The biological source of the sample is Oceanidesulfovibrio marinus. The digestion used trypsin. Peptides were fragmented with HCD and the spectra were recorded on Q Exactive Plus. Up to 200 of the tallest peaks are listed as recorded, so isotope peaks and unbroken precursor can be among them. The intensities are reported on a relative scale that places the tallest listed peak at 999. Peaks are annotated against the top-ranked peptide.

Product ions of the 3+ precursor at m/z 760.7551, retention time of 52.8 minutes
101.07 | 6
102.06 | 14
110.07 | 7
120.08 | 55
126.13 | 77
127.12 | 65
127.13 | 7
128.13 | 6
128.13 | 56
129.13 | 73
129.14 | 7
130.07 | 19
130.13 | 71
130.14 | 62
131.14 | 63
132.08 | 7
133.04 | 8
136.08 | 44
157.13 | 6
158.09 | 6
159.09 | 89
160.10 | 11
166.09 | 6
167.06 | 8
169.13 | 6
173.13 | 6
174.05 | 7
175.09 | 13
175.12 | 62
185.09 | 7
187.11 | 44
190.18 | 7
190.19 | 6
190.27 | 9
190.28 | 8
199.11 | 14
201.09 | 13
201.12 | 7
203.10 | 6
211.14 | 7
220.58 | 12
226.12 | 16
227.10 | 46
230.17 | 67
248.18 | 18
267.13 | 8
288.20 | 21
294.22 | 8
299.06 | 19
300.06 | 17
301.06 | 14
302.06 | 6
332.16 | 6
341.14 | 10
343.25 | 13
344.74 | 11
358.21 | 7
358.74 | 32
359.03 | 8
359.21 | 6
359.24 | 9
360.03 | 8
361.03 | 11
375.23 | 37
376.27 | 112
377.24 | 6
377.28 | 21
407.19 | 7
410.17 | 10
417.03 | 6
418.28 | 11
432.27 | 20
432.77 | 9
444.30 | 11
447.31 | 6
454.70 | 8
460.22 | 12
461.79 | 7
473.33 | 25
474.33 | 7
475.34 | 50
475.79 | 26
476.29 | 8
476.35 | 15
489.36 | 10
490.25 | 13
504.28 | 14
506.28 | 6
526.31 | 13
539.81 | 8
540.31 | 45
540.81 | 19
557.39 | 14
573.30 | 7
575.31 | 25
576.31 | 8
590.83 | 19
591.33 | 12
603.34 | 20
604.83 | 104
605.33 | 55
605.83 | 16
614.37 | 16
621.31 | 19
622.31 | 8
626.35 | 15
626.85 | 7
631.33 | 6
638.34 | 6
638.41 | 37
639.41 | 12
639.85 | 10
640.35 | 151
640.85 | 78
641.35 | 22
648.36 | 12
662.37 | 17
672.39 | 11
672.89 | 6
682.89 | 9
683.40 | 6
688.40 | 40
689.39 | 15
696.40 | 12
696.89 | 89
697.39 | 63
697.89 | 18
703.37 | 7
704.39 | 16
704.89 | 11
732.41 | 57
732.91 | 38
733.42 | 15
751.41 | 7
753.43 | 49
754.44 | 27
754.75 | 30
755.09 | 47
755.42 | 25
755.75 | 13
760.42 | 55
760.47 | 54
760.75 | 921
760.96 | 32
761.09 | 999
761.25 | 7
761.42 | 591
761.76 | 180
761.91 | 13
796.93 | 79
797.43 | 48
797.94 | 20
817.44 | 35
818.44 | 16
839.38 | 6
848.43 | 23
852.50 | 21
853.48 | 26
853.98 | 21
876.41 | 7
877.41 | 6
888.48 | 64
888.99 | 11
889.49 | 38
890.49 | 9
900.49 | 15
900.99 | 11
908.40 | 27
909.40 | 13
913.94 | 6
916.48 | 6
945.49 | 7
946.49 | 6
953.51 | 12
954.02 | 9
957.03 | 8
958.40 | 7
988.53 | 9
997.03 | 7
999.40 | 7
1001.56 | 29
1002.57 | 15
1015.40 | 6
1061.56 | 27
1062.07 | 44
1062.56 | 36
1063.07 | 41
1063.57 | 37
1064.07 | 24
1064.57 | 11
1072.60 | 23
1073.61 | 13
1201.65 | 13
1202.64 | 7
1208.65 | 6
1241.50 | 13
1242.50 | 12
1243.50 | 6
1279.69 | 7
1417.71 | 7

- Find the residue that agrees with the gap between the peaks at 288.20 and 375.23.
  The gap equals 87.03 and corresponds to serine (S), which has a residue mass of 87.03.

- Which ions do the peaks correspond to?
  175.12 [y1]; 288.20 [y2]; 375.23 [y3]; 504.28 [y4]; 575.31 [y5]; 688.40 [y6]; 817.44 [y7]; 888.48 [y8]; 1001.56 [y9]; 1072.60 [y10]; 1201.65 [y11]; 1417.71 [y13]; 294.22 [b1²⁺]; 358.74 [b2²⁺]; 432.27 [b3²⁺]; 475.79 [b4²⁺]; 540.31 [b5²⁺]; 1208.65 [b6]; 604.83 [b6²⁺]; 1279.69 [b7]; 640.35 [b7²⁺]; 696.89 [b8²⁺]; 732.41 [b9²⁺]; 796.93 [b10²⁺]; 853.48 [b11²⁺]; 953.51 [b13²⁺]; 997.03 [b14²⁺]; 158.09 [y1-NH3]; 358.21 [y3-NH3]; 754.75 [prec-H2O³⁺]; 755.09 [prec-NH3³⁺]; 760.75 [prec³⁺]; 173.13 [SI-CO internal]; 201.09 [EA internal]; 201.12 [SI internal]; 102.06 [immonium E]; 120.08 [immonium F]; 230.17 [cleaved tag]; 126.13 [tag reporter]; 127.12 [tag reporter]; 127.13 [tag reporter]; 128.13 [tag reporter]; 128.13 [tag reporter]; 129.13 [tag reporter]; 129.14 [tag reporter]; 130.13 [tag reporter]; 130.14 [tag reporter]; 131.14 [tag reporter]; 359.24 [b2²⁺ M+1]; 432.77 [b3²⁺ M+1]; 476.29 [b4²⁺ M+1]; 540.81 [b5²⁺ M+1]; 576.31 [y5 M+1]; 605.33 [b6²⁺ M+1]; 605.83 [b6²⁺ M+2]; 640.85 [b7²⁺ M+1]; 641.35 [b7²⁺ M+2]; 697.39 [b8²⁺ M+1]; 697.89 [b8²⁺ M+2]; 732.91 [b9²⁺ M+1]; 733.42 [b9²⁺ M+2]; 755.42 [prec-NH3³⁺ M+1]; 755.75 [prec-NH3³⁺ M+2]; 761.09 [prec³⁺ M+1]; 761.42 [prec³⁺ M+2]; 761.76 [prec³⁺ M+3]; 797.43 [b10²⁺ M+1]; 797.94 [b10²⁺ M+2]; 818.44 [y7 M+1]; 853.98 [b11²⁺ M+1]; 889.49 [y8 M+1]; 890.49 [y8 M+2]; 954.02 [b13²⁺ M+1]; 1002.57 [y9 M+1]; 1073.61 [y10 M+1]; 1202.64 [y11 M+1]

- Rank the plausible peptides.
  (tmt)-K(tmt)EFSEEALAELAESIR (99%)